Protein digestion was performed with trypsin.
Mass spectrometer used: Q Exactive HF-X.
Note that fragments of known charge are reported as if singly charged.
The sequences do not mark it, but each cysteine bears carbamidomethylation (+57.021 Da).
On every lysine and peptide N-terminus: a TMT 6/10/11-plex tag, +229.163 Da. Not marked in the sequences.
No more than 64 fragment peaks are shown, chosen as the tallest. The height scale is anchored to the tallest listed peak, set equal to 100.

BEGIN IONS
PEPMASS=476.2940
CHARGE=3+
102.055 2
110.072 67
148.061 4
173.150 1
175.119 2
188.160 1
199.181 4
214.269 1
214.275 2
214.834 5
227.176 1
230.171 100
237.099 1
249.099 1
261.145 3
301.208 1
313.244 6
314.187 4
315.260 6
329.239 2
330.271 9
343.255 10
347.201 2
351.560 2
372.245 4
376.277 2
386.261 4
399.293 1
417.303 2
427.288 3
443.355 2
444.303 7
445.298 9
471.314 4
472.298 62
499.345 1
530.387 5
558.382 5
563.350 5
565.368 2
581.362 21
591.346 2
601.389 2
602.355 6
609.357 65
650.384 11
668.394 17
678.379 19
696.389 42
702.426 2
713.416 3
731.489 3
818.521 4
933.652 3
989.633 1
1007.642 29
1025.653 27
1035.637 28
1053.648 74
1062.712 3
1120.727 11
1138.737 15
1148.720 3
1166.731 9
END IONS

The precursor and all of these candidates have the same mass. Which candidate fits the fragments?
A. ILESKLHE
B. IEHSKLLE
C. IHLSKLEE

Answer: B, IEHSKLLE.

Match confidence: near certain
Peak identities: 148.061 -> y1; 261.145 -> y2; 731.489 -> y4; 818.521 -> y5; 343.255 -> b1; 472.298 -> b2; 609.357 -> b3; 696.389 -> b4; 1053.648 -> b5; 1166.731 -> b6; 591.346 -> b3-H2O; 678.379 -> b4-H2O; 1035.637 -> b5-H2O; 1148.720 -> b6-H2O; 315.260 -> a1; 444.303 -> a2; 581.362 -> a3; 668.394 -> a4; 1025.653 -> a5; 1138.737 -> a6; 199.181 -> internal LL-CO; 227.176 -> internal LL; 417.303 -> internal SK-CO; 427.288 -> internal SK-H2O; 445.298 -> internal SK; 558.382 -> internal SKL; 102.055 -> immonium E; 110.072 -> immonium H; 230.171 -> whole tag